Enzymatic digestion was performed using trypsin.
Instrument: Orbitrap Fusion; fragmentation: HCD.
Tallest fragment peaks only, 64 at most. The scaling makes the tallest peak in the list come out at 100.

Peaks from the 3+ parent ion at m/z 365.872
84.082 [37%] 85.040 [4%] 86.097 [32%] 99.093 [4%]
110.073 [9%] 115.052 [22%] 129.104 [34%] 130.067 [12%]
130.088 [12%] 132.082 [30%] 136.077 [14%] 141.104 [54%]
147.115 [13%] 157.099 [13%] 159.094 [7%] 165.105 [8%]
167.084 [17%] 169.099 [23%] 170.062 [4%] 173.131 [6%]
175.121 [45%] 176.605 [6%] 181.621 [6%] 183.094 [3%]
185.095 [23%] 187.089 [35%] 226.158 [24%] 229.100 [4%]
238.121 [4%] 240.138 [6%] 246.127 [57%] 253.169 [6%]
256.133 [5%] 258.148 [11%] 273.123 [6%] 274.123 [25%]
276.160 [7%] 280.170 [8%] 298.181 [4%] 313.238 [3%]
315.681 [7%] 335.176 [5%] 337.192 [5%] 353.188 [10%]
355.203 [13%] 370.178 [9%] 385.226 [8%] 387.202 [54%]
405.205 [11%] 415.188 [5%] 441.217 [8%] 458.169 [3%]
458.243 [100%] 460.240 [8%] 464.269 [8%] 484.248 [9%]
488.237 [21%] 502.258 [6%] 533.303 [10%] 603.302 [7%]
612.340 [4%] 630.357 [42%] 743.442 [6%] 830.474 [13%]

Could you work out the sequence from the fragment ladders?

The precursor ion at m/z 365.872 carries charge 3+, so its neutral mass is 1094.594 Da.

Reading from the C-terminal end, the y series starts at water plus a proton (19.018):
y1 147.115: +128.097 = K
y2 276.160: +129.045 = E
y3 405.205: +129.045 = E
y4 533.303: +128.098 = K
y5 630.357: +97.054 = P
y6 743.442: +113.085 = L/I
y7 830.474: +87.032 = S
Step from the final y ion to the whole peptide (MH+): 265.13 = a gap (could be H + Q, in either order)

b ions, from the N-terminus, starting at a proton (1.007):
b2 169.099: +168.092 = a gap (could be A + P, in either order)
b4 353.188: +184.089 = a gap (could be P + S, in either order)

From b 169.099, y 830.474 and the neutral mass: 97.04 = P

What the steps support is <168.092>PSLPKEEK; they leave the rest open. L = Leu or Ile.

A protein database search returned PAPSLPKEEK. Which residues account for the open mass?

168.092: PA, 168.090 by calculation
Its calculated mass is 1094.597 Da, and the precursor gives 1094.594.

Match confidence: 99%
Interpreted peaks: 84.082: immonium K-17, 86.097: immonium L/I, 129.104: y1-18, 130.088: y1-17, 141.104: a2, 147.115: y1, 169.099: b2, 238.121: int(APS-18), 256.133: int(APS), 258.148: y2-18, 276.160: y2, 280.170: int(PSL-18), 298.181: int(PSL), 315.681: y5(2+), 335.176: b4-18, 337.192: int(PKE-18), 353.188: b4, 355.203: int(PKE), 405.205: y3, 464.269: y8(2+), 484.248: int(PKEE), 533.303: y4, 612.340: y5-18, 630.357: y5, 743.442: y6, 830.474: y7